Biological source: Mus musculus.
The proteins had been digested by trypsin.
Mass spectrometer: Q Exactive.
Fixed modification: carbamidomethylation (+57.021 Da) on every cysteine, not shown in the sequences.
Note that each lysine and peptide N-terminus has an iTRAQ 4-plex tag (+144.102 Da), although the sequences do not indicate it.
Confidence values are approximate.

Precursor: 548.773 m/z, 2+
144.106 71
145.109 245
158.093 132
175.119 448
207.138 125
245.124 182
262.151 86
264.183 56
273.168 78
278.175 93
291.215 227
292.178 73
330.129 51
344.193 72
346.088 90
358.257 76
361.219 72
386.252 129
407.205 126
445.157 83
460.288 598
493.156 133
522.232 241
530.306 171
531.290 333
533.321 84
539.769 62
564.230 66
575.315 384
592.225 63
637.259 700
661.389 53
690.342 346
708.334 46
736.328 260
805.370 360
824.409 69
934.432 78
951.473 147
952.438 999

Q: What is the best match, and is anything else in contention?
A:
  FDDDVVSR	near certain, 99%

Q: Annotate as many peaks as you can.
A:
145.11 tag ion
158.09 y1-17
175.12 y1
245.12 y2-17
262.15 y2
264.18 a1
292.18 b1
330.13 int DDV
344.19 y3-17
346.09 int DDD
361.22 y3
407.21 b2
445.16 int DDDV
460.29 y4
522.23 b3
539.77 parent-18(2+)
575.32 y5
637.26 b4
690.34 y6
708.33 a5
736.33 b5
805.37 y7

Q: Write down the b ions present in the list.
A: b1, b2, b3, b4 and b5.

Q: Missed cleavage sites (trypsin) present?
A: No, none.

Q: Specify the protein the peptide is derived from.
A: Ubiquitin carboxyl-terminal hydrolase 7 (Usp7, Q6A4J8), residues 481 to 488.

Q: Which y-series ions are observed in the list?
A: y1, y2, y3, y4, y5, y6 and y7.